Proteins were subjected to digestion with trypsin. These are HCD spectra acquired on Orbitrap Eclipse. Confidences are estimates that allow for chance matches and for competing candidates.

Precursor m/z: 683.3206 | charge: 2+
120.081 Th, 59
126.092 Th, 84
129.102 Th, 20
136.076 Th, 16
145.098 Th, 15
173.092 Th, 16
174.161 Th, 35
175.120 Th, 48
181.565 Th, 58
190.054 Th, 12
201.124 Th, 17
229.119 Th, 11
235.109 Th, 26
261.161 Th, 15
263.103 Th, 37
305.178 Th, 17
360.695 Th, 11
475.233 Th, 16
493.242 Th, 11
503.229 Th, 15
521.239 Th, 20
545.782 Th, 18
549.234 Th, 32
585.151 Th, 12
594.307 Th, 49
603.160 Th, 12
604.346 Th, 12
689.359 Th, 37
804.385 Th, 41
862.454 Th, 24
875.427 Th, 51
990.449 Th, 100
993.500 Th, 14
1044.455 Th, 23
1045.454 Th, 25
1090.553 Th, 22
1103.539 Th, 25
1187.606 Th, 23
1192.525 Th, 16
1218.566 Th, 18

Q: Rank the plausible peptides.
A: FDIDADSEANLR
Confidence in the match: secure

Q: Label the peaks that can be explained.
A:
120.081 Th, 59 Imm-F
126.092 Th, 84 unknown
129.102 Th, 20 unknown
136.076 Th, 16 unknown
145.098 Th, 15 unknown
173.092 Th, 16 unknown
174.161 Th, 35 unknown
175.120 Th, 48 y1
181.565 Th, 58 unknown
190.054 Th, 12 unknown
201.124 Th, 17 unknown
229.119 Th, 11 unknown
235.109 Th, 26 a2
261.161 Th, 15 unknown
263.103 Th, 37 b2
305.178 Th, 17 unknown
360.695 Th, 11 unknown
475.233 Th, 16 unknown
493.242 Th, 11 unknown
503.229 Th, 15 unknown
521.239 Th, 20 unknown
545.782 Th, 18 unknown
549.234 Th, 32 unknown
585.151 Th, 12 unknown
594.307 Th, 49 unknown
603.160 Th, 12 unknown
604.346 Th, 12 unknown
689.359 Th, 37 y6
804.385 Th, 41 y7
862.454 Th, 24 unknown
875.427 Th, 51 y8
990.449 Th, 100 y9
993.500 Th, 14 unknown
1044.455 Th, 23 unknown
1045.454 Th, 25 unknown
1090.553 Th, 22 unknown
1103.539 Th, 25 y10
1187.606 Th, 23 unknown
1192.525 Th, 16 unknown
1218.566 Th, 18 y11

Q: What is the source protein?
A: Uncharacterized membrane protein TOS7 (TOS7, Q08157), residues 218 to 229.

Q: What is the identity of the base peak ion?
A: The ion y9 accounts for m/z 990.449: the last 9 residues (DADSEANLR), charge 1+.